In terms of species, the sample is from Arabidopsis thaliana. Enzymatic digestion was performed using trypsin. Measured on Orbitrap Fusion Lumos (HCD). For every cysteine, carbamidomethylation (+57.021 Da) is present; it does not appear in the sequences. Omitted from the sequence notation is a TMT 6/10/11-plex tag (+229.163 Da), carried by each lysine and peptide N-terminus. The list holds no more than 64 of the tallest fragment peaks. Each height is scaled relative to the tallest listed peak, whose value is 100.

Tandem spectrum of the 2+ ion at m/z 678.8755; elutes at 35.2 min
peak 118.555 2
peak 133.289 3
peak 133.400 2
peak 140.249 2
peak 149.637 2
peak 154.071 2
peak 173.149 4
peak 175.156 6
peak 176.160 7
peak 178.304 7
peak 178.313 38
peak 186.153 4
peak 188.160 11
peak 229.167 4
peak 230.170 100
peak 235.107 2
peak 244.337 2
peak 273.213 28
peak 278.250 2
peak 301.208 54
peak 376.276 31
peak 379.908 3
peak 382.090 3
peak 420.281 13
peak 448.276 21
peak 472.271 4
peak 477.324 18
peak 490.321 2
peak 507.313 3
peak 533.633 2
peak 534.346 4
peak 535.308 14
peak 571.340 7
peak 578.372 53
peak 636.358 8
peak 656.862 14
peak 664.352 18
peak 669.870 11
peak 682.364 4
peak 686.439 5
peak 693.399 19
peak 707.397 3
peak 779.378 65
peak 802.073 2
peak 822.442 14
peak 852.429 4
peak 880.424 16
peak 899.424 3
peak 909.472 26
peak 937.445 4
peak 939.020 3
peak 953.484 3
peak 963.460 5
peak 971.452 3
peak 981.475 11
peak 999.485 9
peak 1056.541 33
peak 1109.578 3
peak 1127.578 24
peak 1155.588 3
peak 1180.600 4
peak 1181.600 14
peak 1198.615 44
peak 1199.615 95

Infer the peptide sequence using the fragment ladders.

The precursor m/z of 678.8755 at charge 2+ translates to a neutral mass of 1355.736 Da.

y ladder as read from the C-terminus, with water plus a proton (19.018) as the base:
y1 376.276: +357.258 = K(+229.16)
y2 477.324: +101.048 = T
y3 578.372: +101.048 = T
y4 693.399: +115.027 = D
y5 822.442: +129.043 = E
y6 909.472: +87.030 = S
y7 1056.541: +147.069 = F
From the final y ion to the whole peptide (MH+): 300.20 = A with the terminal +229.16

Series: b; read from: N-terminus; start: a proton (1.007):
b1 301.208: +300.201 = A with the terminal +229.16
b2 448.276: +147.068 = F
b3 535.308: +87.032 = S
b4 664.352: +129.044 = E
b5 779.378: +115.026 = D
b6 880.424: +101.046 = T
b7 981.475: +101.051 = T
The last b ion falls 357.26 short of MH+ minus water, which corresponds to K(+229.16)

Matched peptide: AFSEDTTK. Calculated mass: 1355.734 Da.

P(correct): 0.99
Fragment annotation: 230.17: cleaved tag, 779.38: b5, 301.21: b1, 578.37: y3, 1056.54: y7, 376.28: y1, 273.21: a1, 909.47: y6, 448.28: b2, 693.40: y4, 664.35: b4, 477.32: y2, 880.42: b6, 822.44: y5, 535.31: b3, 420.28: a2, 669.87: precursor-H2O(2+), 981.48: b7, 636.36: a4, 963.46: b7-H2O, 852.43: a6, 953.48: a7, 507.31: a3, 235.11: int. FS